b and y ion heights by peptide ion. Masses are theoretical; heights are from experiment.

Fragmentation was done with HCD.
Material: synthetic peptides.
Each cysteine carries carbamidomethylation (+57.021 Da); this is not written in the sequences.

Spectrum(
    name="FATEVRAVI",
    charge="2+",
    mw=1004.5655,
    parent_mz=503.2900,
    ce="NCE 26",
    peak_list=[(132.102,16,"y1"),(219.113,41,"b2"),(231.170,2,"y2"),(320.160,6,"b3"),(352.690,1,"b6++"),(388.208,7,"b7++"),(394.237,9,"y7++"),(449.203,2,"b4"),(458.309,8,"y4"),(557.377,26,"y5"),(686.420,24,"y6"),(704.373,2,"b6"),(775.410,10,"b7"),(787.467,100,"y7"),(858.504,22,"y8"),(874.478,19,"b8")]
)

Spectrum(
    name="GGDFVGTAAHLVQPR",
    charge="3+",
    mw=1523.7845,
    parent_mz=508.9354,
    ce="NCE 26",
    peak_list=[(115.050,3,"b2"),(230.077,13,"b3"),(272.172,3,"y2"),(375.224,5,"y6++"),(377.146,9,"b4"),(400.230,3,"y3"),(410.743,3,"y7++"),(446.262,4,"y8++"),(476.214,6,"b5"),(496.785,6,"y9++"),(499.299,5,"y4"),(525.296,100,"y10++"),(574.830,51,"y11++"),(612.383,5,"y5"),(648.365,13,"y12++"),(705.878,5,"y13++"),(749.442,4,"y6"),(820.479,1,"y7")]
)

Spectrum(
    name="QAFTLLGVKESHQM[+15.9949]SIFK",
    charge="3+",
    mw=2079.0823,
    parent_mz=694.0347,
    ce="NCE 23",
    peak_list=[(200.103,33,"b2"),(703.858,83,"y12++"),(760.401,67,"y13++"),(816.943,33,"y14++"),(867.466,50,"y15++"),(941.001,100,"y16++")]
)